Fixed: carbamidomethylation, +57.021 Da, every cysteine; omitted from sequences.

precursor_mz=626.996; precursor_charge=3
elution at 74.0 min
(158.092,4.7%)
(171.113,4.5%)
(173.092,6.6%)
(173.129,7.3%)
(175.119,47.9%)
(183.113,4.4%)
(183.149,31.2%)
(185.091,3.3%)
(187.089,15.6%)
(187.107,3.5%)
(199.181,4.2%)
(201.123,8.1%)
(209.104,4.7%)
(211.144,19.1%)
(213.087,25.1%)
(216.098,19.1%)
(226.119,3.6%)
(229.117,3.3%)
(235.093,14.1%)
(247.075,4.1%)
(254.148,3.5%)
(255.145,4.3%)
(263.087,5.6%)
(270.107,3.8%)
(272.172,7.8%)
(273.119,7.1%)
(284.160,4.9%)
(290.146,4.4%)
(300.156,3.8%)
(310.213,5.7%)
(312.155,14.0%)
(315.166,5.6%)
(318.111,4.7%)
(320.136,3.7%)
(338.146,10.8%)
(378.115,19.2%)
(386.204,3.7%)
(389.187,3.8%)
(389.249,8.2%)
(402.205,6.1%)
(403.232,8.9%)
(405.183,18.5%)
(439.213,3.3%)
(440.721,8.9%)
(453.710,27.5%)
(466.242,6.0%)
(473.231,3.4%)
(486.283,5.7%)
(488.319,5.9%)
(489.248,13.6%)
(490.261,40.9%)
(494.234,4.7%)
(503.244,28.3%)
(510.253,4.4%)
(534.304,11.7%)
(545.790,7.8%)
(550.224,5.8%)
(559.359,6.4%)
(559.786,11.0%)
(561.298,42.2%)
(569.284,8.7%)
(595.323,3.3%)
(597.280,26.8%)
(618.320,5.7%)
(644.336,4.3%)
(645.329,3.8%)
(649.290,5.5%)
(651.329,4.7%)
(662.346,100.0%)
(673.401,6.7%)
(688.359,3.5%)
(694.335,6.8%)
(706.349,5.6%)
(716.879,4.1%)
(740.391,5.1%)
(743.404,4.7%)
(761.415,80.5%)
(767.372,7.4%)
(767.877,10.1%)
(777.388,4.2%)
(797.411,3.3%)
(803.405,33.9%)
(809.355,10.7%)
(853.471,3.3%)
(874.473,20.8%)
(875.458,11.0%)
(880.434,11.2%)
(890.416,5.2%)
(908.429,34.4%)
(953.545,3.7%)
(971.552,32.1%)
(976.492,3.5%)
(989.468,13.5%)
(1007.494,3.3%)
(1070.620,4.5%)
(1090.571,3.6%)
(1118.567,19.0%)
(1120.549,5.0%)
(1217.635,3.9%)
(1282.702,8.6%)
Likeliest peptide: MKEAHPDVPIVTASLDR [99%]
Modified residues: none | Calculated mass: 1877.9669 Da | Intensity explained: 67% | Bond coverage: 14 of 16 | From protein: Uracil phosphoribosyltransferase (upp, Q5LPC2) | Residues: 171-187 | Species: Ruegeria pomeroyi
Annotation:
175.119,y1
290.146,y2
403.232,y3
490.261,y4
561.298,y5
662.346,y6
761.415,y7
971.552,y9
486.283,y9 2+
1070.620,y10
1282.702,y12
874.473,y16 2+
389.187,b3
597.280,b5
694.335,b6
809.355,b7
405.183,b7 2+
908.429,b8
503.244,b9 2+
1118.567,b10
559.786,b10 2+
1217.635,b11
158.092,y1-NH3
273.119,y2-NH3
386.204,y3-NH3
473.231,y4-NH3
644.336,y6-H2O
743.404,y7-H2O
953.545,y9-H2O
890.416,b8-H2O
651.329,b12-NH3 2+
569.284,a5
880.434,a8
1090.571,a10
173.092,int. TA
173.129,int. VT-CO
183.113,int. VT-H2O
183.149,int. PI-CO
185.091,int. PD-CO
201.123,int. VT
209.104,int. AH
211.144,int. PI
213.087,int. PD
229.117,int. LD
310.213,int. VPI
312.155,int. PDV
320.136,int. EAH-H2O
338.146,int. EAH
466.242,int. KEAH

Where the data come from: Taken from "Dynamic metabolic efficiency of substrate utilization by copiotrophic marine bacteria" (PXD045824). Species listed for the study: Alteromonas macleodii and Ruegeria pomeroyi DSS-3. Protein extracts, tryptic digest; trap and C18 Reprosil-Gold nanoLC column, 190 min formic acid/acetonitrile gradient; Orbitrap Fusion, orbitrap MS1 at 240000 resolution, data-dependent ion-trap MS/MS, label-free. Recorded for this sample: strain: DSS-3; material: cells; medium: glucose + acetate. Proteolytic enzyme: trypsin. The mass spectrometer was Orbitrap Fusion.